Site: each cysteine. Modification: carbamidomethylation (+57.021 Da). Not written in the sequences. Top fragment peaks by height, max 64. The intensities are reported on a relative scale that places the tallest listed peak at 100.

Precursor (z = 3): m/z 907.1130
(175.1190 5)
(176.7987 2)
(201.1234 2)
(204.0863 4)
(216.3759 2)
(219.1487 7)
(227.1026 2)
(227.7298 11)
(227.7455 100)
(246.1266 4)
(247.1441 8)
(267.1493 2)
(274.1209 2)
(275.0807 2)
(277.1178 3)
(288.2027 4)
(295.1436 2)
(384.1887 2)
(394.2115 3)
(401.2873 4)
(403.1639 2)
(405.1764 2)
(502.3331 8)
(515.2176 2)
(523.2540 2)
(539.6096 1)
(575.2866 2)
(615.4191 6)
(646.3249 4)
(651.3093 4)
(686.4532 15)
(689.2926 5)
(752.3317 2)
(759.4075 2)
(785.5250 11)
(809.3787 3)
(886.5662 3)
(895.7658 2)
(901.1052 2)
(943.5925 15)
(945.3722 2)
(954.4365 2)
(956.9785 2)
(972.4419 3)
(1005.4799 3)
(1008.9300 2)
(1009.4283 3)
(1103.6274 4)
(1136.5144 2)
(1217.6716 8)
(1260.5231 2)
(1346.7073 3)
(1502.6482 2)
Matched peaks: y1 +R (175.1190), y2 +I (288.2027), y3 +I (401.2873), y4 +T (502.3331), y5 +L (615.4191), y6 +A (686.4532), y7 +V (785.5250), y8 +T (886.5662), y9 +G (943.5925), y10 +C (1103.6274), y11 +N (1217.6716), y12 +E (1346.7073), b2 +VF (247.1441), b3 +F (394.2115), b4 +E (523.2540), b5 +Q (651.3093), b7 +GT (809.3787), b8 +Y (972.4419), b10 +QC (1260.5231), b12 +LE (1502.6482), b8-H2O (954.4365), a2 (219.1487), p-H2O+++ (901.1052), TV internal (201.1234), CL-CO internal (246.1266), FF-CO internal (267.1493), CL internal (274.1209), NC internal (275.0807), FE internal (277.1178), FF internal (295.1436), CLE internal (403.1639), FEQ internal (405.1764)
Shortlist:
#1 VFFEQGTYQCLENCGTVALTIIR, probability 99%
PTMs: only the fixed ones | Calculated monoisotopic mass: 2718.3146 Da | Mass error: +1.0 ppm | Explained intensity: 48% | Observed mass: 2718.317 Da | Residues the ladder does not order: V1-F2, G6-T7, Q9-C10

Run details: Digestion was done with trypsin. Fragmentation type: HCD.